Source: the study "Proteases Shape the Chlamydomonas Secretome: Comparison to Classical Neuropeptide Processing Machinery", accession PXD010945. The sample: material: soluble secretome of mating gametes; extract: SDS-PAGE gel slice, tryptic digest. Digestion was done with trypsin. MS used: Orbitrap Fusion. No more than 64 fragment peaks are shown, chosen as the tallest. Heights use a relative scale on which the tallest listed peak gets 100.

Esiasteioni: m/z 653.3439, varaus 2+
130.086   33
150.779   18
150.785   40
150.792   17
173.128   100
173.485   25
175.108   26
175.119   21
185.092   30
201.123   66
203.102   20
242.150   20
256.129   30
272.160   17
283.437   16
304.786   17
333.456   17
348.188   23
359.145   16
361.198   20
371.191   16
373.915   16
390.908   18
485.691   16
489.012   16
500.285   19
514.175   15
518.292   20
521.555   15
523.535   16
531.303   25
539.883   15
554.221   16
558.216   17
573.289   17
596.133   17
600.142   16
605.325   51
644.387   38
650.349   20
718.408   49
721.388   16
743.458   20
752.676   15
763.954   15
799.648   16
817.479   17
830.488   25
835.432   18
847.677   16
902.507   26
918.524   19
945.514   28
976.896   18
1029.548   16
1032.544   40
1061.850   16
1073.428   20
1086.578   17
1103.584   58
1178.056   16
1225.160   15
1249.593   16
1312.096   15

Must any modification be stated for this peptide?
The answer is no.

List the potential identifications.
TTASDSVLAVWR 0.99

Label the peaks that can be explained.
y1+ 175.119, y2+ 361.198, y4+ 531.303, y5+ 644.387, y6+ 743.458, y7+ 830.488, y8+ 945.514, y9+ 1032.544, y10+ 1103.584, b2+ 203.102, b2-H2O+ 185.092, b3-H2O+ 256.129, a2+ 175.108